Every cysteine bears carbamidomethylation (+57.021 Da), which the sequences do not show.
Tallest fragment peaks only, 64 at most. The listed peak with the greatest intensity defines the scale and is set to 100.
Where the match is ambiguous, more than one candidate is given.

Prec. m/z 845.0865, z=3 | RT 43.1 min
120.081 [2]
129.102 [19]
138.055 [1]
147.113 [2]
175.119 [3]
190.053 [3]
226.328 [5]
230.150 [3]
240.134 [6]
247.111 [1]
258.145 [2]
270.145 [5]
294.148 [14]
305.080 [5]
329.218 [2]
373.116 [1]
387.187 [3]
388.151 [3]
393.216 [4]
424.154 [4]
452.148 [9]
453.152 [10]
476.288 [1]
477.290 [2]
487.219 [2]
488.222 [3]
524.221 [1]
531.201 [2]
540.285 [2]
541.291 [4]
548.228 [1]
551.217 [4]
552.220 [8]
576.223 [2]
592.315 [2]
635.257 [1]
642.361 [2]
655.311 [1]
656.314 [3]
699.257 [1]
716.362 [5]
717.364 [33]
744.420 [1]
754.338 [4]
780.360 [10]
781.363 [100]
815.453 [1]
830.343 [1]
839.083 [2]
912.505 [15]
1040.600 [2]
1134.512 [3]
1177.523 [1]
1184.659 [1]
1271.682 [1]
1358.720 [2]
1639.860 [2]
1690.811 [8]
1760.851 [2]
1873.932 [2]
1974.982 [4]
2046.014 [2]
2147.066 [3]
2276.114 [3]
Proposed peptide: EKETATLNCQSSGSKPAAQLAWR, firm
Modifications: only the fixed ones
Molecular formula: C106H173N33O37S
Calculated monoisotopic mass: 2532.2391 Da
Precursor error: -0.6 ppm
Share of listed intensity explained: 18%
Source protein: Cell adhesion molecule 3 (Cadm3, Q1WIM3)
Position in protein: 142-164
Species: Rattus norvegicus
Fragment ions:
175.119	y1
744.420	y6
815.453	y7
912.505	y8
1040.600	y9
1184.659	y11
1271.682	y12
1358.720	y13
1760.851	y16
1873.932	y17
1974.982	y18
2046.014	y19
2147.066	y20
716.362	y20+++
2276.114	y21
258.145	b2
387.187	b3
240.134	b2-H2O
230.150	a2
839.083	precursor-H2O+++

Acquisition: The sample was taken from Rattus norvegicus. Recorded for this sample: strain: Brown Norway; material: visual cortex; treatment: orchiectomy. Enzyme: trypsin. The instrument was Orbitrap Exploris 480.